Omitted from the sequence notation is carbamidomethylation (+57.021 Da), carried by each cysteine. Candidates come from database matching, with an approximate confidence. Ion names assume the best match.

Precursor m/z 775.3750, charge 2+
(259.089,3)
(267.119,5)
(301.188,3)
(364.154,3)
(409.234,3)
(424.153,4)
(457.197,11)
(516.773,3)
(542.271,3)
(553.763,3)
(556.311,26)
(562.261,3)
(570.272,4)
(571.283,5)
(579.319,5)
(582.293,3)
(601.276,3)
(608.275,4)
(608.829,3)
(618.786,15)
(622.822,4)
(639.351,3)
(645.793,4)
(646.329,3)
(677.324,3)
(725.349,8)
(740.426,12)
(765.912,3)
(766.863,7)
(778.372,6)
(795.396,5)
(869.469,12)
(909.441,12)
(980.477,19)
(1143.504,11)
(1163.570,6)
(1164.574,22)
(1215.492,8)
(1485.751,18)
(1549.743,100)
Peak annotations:
ion	m/z
y5	579.319
y7 +DT	795.396
y8 +N	909.441
y9 +A	980.477
b4	457.197
b5 +I	570.272
y7-NH3	778.372
parent-NH3^2	766.863
parent	1549.743
Candidates, best first:
1. TPEEIANDTTAM(ox)IK, 90%
Molecular formula: C64H108N16O26S; Monoisotopic mass: 1548.7341 Da; Error: +0.8 ppm; Explained intensity: 44%; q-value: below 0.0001; Species: Brucella abortus; Measured neutral mass: 1548.735 Da; Order taken from the database: T1-E4, D8-T9, T10-K14

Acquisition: Sample source (organism): Brucella abortus. The study characterises Mpc, a lipid transport complex with homology to the Mla and Pqi systems, in Brucella abortus, looking at its roles in envelope stress tolerance, macrophage survival and outer membrane vesicle lipid composition. This proteomics dataset is a Strep-tag pull-down of MpcA from a strain carrying chromosomal MpcA-StrepTag, used to identify its interaction partners. Recorded for this sample: material: cell lysate; extract: Strep-tag affinity pull-down of MpcA (MagStrep XT beads). The proteins had been digested by trypsin. Data acquired on timsTOF Pro.